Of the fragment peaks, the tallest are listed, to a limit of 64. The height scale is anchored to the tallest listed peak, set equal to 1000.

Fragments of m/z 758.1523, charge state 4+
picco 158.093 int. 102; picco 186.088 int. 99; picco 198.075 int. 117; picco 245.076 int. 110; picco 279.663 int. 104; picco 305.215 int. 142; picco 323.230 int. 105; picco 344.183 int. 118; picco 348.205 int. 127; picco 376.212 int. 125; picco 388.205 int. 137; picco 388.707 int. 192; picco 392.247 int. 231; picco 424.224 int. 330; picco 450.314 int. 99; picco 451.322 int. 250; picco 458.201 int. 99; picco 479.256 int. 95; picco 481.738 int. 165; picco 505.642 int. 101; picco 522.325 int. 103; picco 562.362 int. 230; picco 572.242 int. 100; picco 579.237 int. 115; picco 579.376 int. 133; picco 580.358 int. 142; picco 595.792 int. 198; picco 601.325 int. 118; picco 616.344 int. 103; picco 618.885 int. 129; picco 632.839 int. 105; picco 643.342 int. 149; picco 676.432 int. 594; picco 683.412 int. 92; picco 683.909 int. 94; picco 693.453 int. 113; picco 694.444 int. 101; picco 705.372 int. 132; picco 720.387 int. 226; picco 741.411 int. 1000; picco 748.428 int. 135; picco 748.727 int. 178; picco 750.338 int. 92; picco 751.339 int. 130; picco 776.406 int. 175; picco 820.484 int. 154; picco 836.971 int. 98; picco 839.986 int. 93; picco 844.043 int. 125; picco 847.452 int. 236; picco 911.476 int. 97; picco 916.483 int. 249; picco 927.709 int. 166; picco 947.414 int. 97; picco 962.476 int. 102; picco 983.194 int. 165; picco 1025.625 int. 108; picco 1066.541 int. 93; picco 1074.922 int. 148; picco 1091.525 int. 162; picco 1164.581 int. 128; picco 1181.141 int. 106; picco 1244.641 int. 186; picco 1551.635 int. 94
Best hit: (tmtpro)-SPSEAADEVC(cam)ALEEK(tmtpro)EPQK(tmtpro) (99%)
Modified residues: a TMTpro tag on the N-terminus, carbamidomethylation on C10, a TMTpro tag on K15 and a TMTpro tag on K19 | Calculated mass: 3028.5845 Da | Precursor mass error: -1.4 ppm | Cleavages seen: 11 of 18 | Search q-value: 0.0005 | From protein: Ran-binding protein 3 (RANBP3, Q9H6Z4) | Position in protein: 219-237 | Protein's organism: Homo sapiens | Order taken from the database: P2-E4, V9-L12, E14-E16
Annotation: 305.215 -> tag ion, 392.247 -> b1, 451.322 -> y1, 562.362 -> y2-NH3, 579.376 -> y2, 676.432 -> y3, 683.909 -> y6++, 705.372 -> b4, 748.428 -> y7++, 776.406 -> b5, 847.452 -> b6, 962.476 -> b7, 1091.525 -> b8

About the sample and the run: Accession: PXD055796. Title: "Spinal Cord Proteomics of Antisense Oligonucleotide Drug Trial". Species sampled: Homo sapiens. Digestion was done with trypsin. Recorded with HCD fragmentation (instrument: Orbitrap Astral).